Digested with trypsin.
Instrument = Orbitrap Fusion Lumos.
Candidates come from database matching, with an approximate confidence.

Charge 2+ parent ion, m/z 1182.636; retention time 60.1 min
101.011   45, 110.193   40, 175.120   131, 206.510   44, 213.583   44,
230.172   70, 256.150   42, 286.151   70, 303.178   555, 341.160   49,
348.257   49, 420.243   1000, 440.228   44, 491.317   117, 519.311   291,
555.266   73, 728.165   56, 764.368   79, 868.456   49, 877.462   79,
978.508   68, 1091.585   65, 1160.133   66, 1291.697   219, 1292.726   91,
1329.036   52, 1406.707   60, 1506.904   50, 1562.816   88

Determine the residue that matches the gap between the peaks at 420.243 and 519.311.
The observed gap, 99.068, agrees with the residue mass of valine (V), 99.068.

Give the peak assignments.
- y1 +R, 175.120
- y2 +Q, 303.178
- y6, 764.368
- y7 +L, 877.462
- y8 +T, 978.508
- y9 +I, 1091.585
- y11 +SL, 1291.697
- y14 +GVD, 1562.816
- b1 +(tmtpro)-D, 420.243
- b2 +V, 519.311
- y2-NH3, 286.151
- a2, 491.317
- internal-PWG, 341.160
- internal-VPWG, 440.228

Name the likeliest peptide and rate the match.
- (tmtpro)-DVPWGVDSLITLAFQDQR (0.99)

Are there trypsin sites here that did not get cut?
It has none.

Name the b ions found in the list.
b1 and b2.

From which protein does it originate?
Fascin (Fscn1, Q61553), residues 168 to 185.